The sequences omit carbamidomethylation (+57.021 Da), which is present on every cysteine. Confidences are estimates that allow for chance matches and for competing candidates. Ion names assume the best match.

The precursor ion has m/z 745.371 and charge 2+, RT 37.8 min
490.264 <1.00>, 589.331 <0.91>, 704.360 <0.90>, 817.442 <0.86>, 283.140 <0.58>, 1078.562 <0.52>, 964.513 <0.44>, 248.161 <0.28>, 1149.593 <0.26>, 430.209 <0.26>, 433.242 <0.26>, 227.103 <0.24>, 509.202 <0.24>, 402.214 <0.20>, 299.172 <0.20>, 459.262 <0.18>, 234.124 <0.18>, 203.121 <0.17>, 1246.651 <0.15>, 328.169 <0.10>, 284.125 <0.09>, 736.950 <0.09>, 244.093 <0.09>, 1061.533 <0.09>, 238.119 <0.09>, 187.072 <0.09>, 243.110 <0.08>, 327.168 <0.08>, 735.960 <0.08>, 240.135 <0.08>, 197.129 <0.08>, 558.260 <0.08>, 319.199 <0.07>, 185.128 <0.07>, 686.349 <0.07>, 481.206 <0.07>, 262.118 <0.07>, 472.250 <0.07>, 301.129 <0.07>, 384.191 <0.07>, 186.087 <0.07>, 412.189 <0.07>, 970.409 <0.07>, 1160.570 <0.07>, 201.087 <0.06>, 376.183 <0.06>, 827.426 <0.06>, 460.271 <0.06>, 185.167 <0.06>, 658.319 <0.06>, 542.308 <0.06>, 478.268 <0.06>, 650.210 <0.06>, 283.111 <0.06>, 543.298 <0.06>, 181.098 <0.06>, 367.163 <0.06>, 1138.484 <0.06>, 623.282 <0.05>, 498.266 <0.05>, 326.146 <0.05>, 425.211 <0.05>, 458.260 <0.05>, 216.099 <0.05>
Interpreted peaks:
186.087  int(AN)
187.072  int(GE)
216.099  a3
227.103  int(EP)
234.124  int(NF-CO)
243.110  int(GGGA)
244.093  b3
248.161  y2
262.118  int(NF)
283.140  int(PAN)
284.125  int(GEP)
319.199  y3
384.191  a5
412.189  b5
430.209  int(PANF)
433.242  y5
472.250  y6-H2O
490.264  y6
509.202  b6-NH3
543.298  int(PANFL)
589.331  y7
658.319  int(PANFLD)
686.349  y8-H2O
704.360  y8
817.442  y9
964.513  y10
1061.533  y11-NH3
1078.562  y11
1149.593  y12
1246.651  y13
Proposed peptide: GGEPANFLDVGGGATK [secure, 99%]
Mods: none; Elemental formula: C64H100N18O23; Monoisotopic mass: 1488.7209 Da; Share of listed intensity explained: 75%; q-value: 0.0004; Precursor neutral mass: 1488.727 Da; Cleavage: one end was not made by the enzyme; Order taken from the database: G1-E3, T15-K16

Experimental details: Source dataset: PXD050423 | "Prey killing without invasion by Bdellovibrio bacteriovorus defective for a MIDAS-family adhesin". Sample conditions: organism: Escherichia coli prey with Bdellovibrio bacteriovorus predator; strain: B. bacteriovorus HD100 Δbd0875 on E. coli S17-1; material: empty bdelloplasts enriched by Percoll gradient; genotype: predator deletion of bd0875 (MIDAS adhesin). Digestion was done with trypsin. MS/MS on Q Exactive, fragmentation by HCD.